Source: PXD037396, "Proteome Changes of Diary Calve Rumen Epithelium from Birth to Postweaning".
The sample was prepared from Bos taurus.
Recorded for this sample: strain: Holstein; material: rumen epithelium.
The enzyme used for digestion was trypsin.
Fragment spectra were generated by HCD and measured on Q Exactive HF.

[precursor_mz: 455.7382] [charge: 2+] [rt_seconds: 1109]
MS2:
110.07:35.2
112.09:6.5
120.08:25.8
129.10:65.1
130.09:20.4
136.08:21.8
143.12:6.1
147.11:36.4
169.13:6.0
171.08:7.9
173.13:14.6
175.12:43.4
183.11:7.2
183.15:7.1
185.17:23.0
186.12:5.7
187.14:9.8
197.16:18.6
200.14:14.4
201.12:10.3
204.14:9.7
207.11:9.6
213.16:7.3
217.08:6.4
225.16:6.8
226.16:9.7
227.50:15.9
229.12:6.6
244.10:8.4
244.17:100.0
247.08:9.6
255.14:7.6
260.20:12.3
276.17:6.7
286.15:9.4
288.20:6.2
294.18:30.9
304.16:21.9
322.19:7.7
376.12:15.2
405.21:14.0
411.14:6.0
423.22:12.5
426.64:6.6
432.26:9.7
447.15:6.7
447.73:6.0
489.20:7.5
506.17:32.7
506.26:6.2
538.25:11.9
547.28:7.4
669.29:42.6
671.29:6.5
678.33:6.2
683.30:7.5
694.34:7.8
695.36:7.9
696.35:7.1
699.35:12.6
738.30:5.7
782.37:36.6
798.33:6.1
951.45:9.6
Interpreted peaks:
Imm-F	120.08
y1-H2O	129.10
y1-NH3	130.09
y1	147.11
b2-NH3	225.16
y2-H2O	276.17
y2	294.18
MDE internal	376.12
y3-H2O	405.21
y3	423.22
IMDE internal	489.20
y4	538.25
y5	669.29
y6	782.37
ID: KIMDEFK 99%
Error: -1.3 ppm | Intensity explained: 34% | Backbone bonds with an ion: 6 of 6 | Protein's organism: Bos taurus | Residues whose order the peaks leave open: none